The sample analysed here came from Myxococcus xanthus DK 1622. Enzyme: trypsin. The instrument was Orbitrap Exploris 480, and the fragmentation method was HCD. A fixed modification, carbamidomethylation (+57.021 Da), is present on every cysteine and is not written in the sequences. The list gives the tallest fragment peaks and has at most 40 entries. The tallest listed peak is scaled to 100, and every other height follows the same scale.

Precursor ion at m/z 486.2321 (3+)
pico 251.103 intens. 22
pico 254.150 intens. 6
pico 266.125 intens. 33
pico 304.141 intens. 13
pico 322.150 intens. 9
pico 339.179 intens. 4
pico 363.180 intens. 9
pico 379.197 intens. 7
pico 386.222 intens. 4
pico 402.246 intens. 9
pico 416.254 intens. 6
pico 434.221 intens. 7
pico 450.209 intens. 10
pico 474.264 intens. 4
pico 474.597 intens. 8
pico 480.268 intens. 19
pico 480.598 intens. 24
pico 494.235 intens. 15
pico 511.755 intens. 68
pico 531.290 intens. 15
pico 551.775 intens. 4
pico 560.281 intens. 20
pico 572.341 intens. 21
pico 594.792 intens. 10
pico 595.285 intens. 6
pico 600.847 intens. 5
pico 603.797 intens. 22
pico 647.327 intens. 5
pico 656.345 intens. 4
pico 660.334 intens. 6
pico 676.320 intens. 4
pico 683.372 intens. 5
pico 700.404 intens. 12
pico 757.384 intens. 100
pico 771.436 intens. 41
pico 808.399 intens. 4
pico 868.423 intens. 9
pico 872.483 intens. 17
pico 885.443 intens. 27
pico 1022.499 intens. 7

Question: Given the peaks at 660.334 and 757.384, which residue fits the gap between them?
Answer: The observed gap, 97.050, agrees with the residue mass of proline (P), 97.053.

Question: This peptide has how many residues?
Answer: Length: 12 residues.

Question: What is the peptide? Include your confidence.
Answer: SYSPHQPEEINR
Estimated probability: 0.99

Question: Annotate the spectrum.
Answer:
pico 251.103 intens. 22 b2
pico 254.150 intens. 6 none
pico 266.125 intens. 33 internal HQ
pico 304.141 intens. 13 internal SPH-H2O
pico 322.150 intens. 9 internal SPH
pico 339.179 intens. 4 none
pico 363.180 intens. 9 internal PHQ
pico 379.197 intens. 7 y6^2+
pico 386.222 intens. 4 none
pico 402.246 intens. 9 y3
pico 416.254 intens. 6 none
pico 434.221 intens. 7 y7-H2O^2+
pico 450.209 intens. 10 internal SPHQ
pico 474.264 intens. 4 none
pico 474.597 intens. 8 none
pico 480.268 intens. 19 none
pico 480.598 intens. 24 none
pico 494.235 intens. 15 none
pico 511.755 intens. 68 y8^2+
pico 531.290 intens. 15 y4
pico 551.775 intens. 4 none
pico 560.281 intens. 20 y9^2+
pico 572.341 intens. 21 none
pico 594.792 intens. 10 y10-H2O^2+
pico 595.285 intens. 6 y10-NH3^2+
pico 600.847 intens. 5 none
pico 603.797 intens. 22 y10^2+
pico 647.327 intens. 5 none
pico 656.345 intens. 4 none
pico 660.334 intens. 6 y5
pico 676.320 intens. 4 y11-H2O^2+
pico 683.372 intens. 5 none
pico 700.404 intens. 12 none
pico 757.384 intens. 100 y6
pico 771.436 intens. 41 none
pico 808.399 intens. 4 none
pico 868.423 intens. 9 y7-NH3
pico 872.483 intens. 17 none
pico 885.443 intens. 27 y7
pico 1022.499 intens. 7 y8
Likely interfering peptide: VTAQGVTAPK (2+, m/z 486.28): y4 416.254, y6 572.341, y7 700.404, y8 771.436, y9 872.483